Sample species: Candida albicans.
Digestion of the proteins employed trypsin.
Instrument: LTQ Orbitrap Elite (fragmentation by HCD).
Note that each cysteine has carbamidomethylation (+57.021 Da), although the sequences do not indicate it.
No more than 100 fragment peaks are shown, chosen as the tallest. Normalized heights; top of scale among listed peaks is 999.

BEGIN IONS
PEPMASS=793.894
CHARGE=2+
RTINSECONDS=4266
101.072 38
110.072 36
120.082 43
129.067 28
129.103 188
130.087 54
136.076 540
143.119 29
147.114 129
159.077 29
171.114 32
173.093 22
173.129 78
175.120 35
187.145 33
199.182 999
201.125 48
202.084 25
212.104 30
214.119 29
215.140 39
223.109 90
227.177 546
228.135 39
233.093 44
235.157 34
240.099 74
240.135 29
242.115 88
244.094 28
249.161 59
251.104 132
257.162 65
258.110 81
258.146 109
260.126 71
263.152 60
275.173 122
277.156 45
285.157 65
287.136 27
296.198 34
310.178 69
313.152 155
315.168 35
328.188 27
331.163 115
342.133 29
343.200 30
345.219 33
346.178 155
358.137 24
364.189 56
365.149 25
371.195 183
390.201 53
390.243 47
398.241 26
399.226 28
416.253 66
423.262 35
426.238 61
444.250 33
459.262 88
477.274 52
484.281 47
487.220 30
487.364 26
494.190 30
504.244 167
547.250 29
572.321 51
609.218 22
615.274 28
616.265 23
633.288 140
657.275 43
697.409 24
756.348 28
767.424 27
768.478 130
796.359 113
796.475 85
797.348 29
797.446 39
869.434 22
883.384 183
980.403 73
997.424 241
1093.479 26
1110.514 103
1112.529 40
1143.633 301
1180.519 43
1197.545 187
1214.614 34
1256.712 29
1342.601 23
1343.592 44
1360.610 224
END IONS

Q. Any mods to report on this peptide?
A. No reportable modification.

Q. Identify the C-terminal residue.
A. It is lysine (K).

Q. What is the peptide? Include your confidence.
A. IIYSLNSYENDQK, probability 99%

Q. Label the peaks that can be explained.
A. 101.07 -> immonium Q | 129.10 -> y1-H2O | 130.09 -> y1-NH3 | 136.08 -> immonium Y | 147.11 -> y1 | 173.13 -> SL-CO internal | 199.18 -> a2 | 201.13 -> SL internal | 202.08 -> NS internal | 223.11 -> YS-CO internal | 227.18 -> b2 | 228.14 -> LN internal | 233.09 -> YS-H2O internal | 244.09 -> EN internal | 249.16 -> IY-CO internal | 251.10 -> YS internal | 257.16 -> y2-H2O | 258.15 -> y2-NH3 | 275.17 -> y2 | 277.16 -> IY internal | 315.17 -> SLN internal | 346.18 -> IYS-H2O internal | 358.14 -> NDQ internal | 364.19 -> IYS internal | 365.15 -> NSY internal | 390.20 -> y3 | 390.24 -> b3 | 459.26 -> b4-H2O | 477.27 -> b4 | 487.22 -> y4-NH3 | 494.19 -> NSYE internal | 504.24 -> y4 | 547.25 -> y9-NH3++ | 615.27 -> y5-H2O | 616.27 -> y5-NH3 | 633.29 -> y5 | 796.36 -> y6 | 883.38 -> y7 | 980.40 -> y8-NH3 | 997.42 -> y8 | 1093.48 -> y9-NH3 | 1110.51 -> y9 | 1180.52 -> y10-NH3 | 1197.55 -> y10 | 1342.60 -> y11-H2O | 1343.59 -> y11-NH3 | 1360.61 -> y11
Likely also present: TGTALPDETVDVLKK, 2+, precursor 793.94. Ions: 159.08 -> b2 | 260.13 -> b3 | 331.16 -> b4 | 444.25 -> b5 | 487.36 -> y4 | 1143.63 -> y10 | 1256.71 -> y11